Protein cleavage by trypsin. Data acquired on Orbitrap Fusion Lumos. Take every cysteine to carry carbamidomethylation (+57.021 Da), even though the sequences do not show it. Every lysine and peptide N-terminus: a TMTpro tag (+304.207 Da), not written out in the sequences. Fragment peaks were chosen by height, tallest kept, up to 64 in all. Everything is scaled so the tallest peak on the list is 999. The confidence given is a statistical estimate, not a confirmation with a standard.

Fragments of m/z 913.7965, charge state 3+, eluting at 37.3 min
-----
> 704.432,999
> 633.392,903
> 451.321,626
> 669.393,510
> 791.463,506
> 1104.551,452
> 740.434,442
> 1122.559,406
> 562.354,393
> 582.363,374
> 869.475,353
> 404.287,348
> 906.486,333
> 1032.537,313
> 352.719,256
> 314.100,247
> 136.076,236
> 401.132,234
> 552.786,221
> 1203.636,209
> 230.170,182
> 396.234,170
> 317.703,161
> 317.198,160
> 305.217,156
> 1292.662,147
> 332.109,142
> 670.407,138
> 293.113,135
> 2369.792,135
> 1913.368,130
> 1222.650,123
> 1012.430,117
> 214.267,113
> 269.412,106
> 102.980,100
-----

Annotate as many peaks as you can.
y1 +K (451.321) | y2 +M (582.363) | y3 +S (669.393) | y4 +A (740.434) | y5 +E (869.475) | y6 +Y (1032.537) | b1 +V (404.287) | b3 +SA (562.354) | b4 +A (633.392) | b5 +A (704.432) | b6 +S (791.463) | b7 +D (906.486) | b9 +ES (1122.559) | b11 +VA (1292.662) | b9-18 (1104.551) | b10-18 (1203.636) | int. YE (293.113) | int. SDE-18 (314.100) | int. SDE (332.109) | immonium Y (136.076) | cleaved tag (305.217)

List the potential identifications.
VSAAASDESVAGDSGVYEASMK [very strong]

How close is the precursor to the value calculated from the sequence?
Against the calculated m/z of 913.7928, the error is +4.0 ppm.

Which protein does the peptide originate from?
Protein WWC2 (Wwc2, Q6NXJ0), residues 657 to 678.